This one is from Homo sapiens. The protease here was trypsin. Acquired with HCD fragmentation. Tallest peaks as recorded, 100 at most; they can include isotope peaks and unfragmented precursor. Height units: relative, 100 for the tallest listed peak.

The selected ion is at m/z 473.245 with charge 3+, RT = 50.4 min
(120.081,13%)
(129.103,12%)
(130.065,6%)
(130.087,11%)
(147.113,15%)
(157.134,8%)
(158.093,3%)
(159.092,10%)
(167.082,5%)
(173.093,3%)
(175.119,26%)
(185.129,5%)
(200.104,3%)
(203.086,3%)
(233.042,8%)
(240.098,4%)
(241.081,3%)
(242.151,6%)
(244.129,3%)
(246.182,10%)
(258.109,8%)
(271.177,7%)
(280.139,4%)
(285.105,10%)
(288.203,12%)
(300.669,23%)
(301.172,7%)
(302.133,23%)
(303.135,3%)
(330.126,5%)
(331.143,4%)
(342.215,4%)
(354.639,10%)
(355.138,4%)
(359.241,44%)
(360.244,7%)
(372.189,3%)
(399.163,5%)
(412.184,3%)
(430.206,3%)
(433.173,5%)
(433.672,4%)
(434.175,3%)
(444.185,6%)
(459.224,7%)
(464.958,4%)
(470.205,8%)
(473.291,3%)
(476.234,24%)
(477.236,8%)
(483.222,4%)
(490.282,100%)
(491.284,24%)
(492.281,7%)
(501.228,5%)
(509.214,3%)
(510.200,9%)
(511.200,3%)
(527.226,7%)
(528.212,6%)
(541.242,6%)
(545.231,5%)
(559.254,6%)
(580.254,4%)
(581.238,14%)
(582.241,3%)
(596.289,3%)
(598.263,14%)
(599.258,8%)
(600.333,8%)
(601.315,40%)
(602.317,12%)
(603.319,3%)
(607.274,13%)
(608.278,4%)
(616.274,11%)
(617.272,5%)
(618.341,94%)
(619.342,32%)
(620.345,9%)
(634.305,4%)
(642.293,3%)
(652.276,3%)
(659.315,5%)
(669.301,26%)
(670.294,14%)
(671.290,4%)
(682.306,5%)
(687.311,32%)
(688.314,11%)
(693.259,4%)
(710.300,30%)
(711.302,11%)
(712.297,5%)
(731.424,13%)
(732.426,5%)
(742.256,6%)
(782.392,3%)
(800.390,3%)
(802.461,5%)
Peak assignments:
mz,ion
175.119,y1
288.203,y2
359.241,y3
490.282,y4
618.341,y5
731.424,y6
802.461,y7
258.109,b2
444.185,b3
545.231,b4
616.274,b5
687.311,b6
800.390,b7
158.093,y1-NH3
271.177,y2-NH3
342.215,y3-NH3
601.315,y5-NH3
240.098,b2-H2O
241.081,b2-NH3
527.226,b4-H2O
528.212,b4-NH3
598.263,b5-H2O
669.301,b6-H2O
782.392,b7-H2O
659.315,a6
157.134,internal AI-CO
173.093,internal TA
185.129,internal AI
203.086,internal MA
242.151,internal IQ
244.129,internal TAA
331.143,internal QMA
430.206,internal WTAA
159.092,Imm-W
360.244,y3 13C
491.284,y4 13C
602.317,y5-NH3 13C
603.319,y5-NH3 13C2
617.272,b5 13C
619.342,y5 13C
620.345,y5 13C2
688.314,b6 13C
732.426,y6 13C
Proposed peptide: QEWTAAIQMAIR
Estimated confidence: very high
Chemical formula: C62H100N18O18S; Theoretical neutral mass: 1416.7184 Da; Bond coverage: 10 of 11; Protein: Differentially expressed in FDCP 6 homolog (DEF6, Q9H4E7); Protein's organism: Homo sapiens; Neutral mass: 1416.713 Da; Residues the ladder does not order: Q1-E2